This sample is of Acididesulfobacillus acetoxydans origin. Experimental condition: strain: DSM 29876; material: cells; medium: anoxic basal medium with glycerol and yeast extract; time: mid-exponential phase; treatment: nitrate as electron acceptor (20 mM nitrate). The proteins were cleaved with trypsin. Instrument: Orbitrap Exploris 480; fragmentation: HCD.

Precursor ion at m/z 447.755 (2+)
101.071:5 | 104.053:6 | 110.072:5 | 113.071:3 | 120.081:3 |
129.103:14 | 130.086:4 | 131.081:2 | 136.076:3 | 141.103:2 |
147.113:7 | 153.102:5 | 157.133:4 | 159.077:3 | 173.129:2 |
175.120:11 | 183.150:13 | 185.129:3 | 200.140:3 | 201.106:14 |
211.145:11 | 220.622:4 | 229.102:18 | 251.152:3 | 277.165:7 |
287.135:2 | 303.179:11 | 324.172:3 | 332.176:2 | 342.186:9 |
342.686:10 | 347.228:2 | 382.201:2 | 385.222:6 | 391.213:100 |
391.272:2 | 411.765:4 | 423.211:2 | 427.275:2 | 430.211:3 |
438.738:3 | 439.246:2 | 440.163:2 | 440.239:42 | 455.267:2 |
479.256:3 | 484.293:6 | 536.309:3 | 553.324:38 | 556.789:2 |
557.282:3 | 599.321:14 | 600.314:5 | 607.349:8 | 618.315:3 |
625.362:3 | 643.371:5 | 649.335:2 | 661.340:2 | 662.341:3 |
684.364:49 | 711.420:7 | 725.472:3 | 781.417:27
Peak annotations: y1+ +R 175.120, y3+ +GA 303.179, y4+ +H 440.239, y4++ 220.622, y5+ +I 553.324, y5++ 277.165, y6+ +M 684.364, y6++ 342.686, y7+ +P 781.417, y7++ 391.213, b2+ +LP 211.145, b3+ +M 342.186, b4+ +I 455.267, y4-NH3+ 423.211, b3-H2O+ 324.172, a2+ 183.150, a4+ 427.275, parent-NH3++ 439.246, int PM-CO 201.106, int PM 229.102, int IH 251.152, Imm-M 104.053, Imm-H 110.072
Possible sequences:
#1 LPMIHGAR	99%
Mods: none; Elemental formula: C39H67N13O9S; Intensity explained: 71%; Bond coverage: 6 of 7; Neutral mass: 893.495 Da; Stretches of unproven order: G6-A7